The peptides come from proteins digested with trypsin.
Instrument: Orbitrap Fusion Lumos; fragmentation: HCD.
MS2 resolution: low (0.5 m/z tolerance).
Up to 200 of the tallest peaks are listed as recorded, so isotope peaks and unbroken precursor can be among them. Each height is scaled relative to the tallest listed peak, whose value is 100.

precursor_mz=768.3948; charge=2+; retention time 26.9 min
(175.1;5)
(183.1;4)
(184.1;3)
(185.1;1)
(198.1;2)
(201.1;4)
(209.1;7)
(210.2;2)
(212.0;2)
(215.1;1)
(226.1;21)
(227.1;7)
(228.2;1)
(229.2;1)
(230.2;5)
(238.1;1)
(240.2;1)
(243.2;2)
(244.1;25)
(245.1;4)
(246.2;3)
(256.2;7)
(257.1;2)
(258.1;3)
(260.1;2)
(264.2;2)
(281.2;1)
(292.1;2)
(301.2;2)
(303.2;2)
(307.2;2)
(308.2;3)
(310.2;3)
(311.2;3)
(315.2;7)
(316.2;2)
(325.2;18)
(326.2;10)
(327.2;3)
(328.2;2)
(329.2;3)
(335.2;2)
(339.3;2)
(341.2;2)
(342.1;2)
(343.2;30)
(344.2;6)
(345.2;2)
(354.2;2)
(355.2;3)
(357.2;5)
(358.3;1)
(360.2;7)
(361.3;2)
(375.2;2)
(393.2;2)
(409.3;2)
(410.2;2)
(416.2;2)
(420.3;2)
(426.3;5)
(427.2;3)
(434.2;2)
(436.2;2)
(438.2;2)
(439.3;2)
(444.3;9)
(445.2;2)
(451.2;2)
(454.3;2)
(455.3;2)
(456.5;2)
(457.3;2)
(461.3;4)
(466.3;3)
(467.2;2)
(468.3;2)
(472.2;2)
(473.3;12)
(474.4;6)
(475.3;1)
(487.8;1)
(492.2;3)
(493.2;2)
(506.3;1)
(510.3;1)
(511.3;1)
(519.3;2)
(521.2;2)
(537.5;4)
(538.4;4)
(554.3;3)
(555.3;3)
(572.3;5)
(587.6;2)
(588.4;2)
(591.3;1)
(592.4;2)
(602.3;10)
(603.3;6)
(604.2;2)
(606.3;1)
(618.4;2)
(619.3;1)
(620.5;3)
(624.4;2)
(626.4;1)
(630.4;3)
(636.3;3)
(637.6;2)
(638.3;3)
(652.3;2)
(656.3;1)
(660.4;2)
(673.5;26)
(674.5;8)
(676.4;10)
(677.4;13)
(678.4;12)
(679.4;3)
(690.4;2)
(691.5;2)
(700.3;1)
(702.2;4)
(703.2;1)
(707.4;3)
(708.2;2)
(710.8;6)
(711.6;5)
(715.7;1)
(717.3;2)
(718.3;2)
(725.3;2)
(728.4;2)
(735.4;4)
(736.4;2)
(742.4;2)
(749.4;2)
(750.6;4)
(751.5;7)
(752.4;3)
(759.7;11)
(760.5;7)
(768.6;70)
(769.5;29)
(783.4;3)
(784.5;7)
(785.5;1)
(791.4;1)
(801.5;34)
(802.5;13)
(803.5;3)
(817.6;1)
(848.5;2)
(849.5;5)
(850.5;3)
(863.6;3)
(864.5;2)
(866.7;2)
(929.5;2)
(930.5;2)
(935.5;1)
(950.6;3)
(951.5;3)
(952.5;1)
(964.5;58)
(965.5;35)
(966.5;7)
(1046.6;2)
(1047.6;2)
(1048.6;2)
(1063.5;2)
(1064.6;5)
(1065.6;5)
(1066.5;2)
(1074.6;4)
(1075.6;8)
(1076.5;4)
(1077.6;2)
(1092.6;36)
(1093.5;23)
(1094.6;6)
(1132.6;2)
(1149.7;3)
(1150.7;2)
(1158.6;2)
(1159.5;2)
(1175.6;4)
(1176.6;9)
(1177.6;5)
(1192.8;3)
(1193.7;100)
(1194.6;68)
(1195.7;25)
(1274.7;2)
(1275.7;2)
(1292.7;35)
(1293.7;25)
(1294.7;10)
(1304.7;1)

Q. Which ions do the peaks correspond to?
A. {"175.1": "y1", "246.2": "y2", "360.2": "y3", "473.3": "y4", "602.3": "y5", "673.5": "y6", "801.5": "y7", "964.5": "y8", "1092.6": "y9", "1193.7": "y10", "1292.7": "y11", "244.1": "b2", "343.2": "b3", "444.3": "b4", "572.3": "b5", "735.4": "b6", "1063.5": "b9", "1176.6": "b10", "783.4": "y7-H2O", "1074.6": "y9-H2O", "1175.6": "y10-H2O", "226.1": "b2-H2O", "325.2": "b3-H2O", "426.3": "b4-H2O", "554.3": "b5-H2O", "555.3": "b5-NH3", "315.2": "a3", "759.7": "prec-H2O++", "361.3": "y3 M+1", "445.2": "b4 M+1", "674.5": "y6 M+1", "736.4": "b6 M+1", "802.5": "y7 M+1", "965.5": "y8 M+1", "1093.5": "y9 M+1", "1177.6": "b10 M+1", "1194.6": "y10 M+1", "1293.7": "y11 M+1"}

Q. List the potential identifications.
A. DKVTQYQAEINAR [very high]

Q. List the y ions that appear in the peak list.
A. y1, y2, y3, y4, y5, y6, y7, y8, y9, y10 and y11.